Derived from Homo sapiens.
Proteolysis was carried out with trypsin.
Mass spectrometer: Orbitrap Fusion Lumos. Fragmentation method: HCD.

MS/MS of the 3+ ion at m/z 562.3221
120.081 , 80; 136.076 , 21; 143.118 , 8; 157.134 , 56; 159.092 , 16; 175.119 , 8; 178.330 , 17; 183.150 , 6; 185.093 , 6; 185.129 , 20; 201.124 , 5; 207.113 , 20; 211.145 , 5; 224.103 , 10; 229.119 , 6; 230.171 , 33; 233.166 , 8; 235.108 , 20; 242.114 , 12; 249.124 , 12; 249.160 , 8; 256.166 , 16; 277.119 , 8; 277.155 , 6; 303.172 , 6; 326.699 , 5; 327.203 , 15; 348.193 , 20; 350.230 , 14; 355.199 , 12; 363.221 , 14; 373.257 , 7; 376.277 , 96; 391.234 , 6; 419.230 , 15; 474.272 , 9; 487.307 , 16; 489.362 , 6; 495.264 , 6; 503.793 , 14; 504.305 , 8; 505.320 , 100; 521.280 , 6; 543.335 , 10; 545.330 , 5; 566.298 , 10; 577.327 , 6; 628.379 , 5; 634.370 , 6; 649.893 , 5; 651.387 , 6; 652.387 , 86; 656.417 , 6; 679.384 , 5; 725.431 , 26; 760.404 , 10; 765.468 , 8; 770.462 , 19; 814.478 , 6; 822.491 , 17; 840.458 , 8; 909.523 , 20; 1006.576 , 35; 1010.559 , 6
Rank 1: AIAYLFPSGLFEK[TMT6plex] (99%)
Error: +0.3 ppm
Intensity explained: 74%
Backbone bonds with an ion: 11 of 12
Protein match: Small ribosomal subunit protein uS9m (MRPS9, P82933)
Residues: 107-119
Observed mass: 1683.944 Da
What each peak is: {"Imm-F": 120.081, "Imm-Y": 136.076, "a2": 157.134, "PS internal": 185.093, "b2": 185.129, "AY-CO internal": 207.113, "PSG-H2O internal": 224.103, "intact tag": 230.171, "AY internal": 235.108, "PSG internal": 242.114, "FE-CO internal": 249.124, "YL-CO internal": 249.160, "b3": 256.166, "FE internal": 277.119, "YL internal": 277.155, "y3^2": 326.699, "IAY internal": 348.193, "PSGL internal": 355.199, "y1": 376.277, "a4": 391.234, "b4": 419.230, "y2-H2O": 487.307, "AYLF internal": 495.264, "y7^2": 503.793, "y2": 505.320, "YLFP internal": 521.280, "y8^2": 577.327, "a6": 651.387, "y3": 652.387, "b6": 679.384, "y4": 765.468, "y5": 822.491, "y6": 909.523, "y7": 1006.576}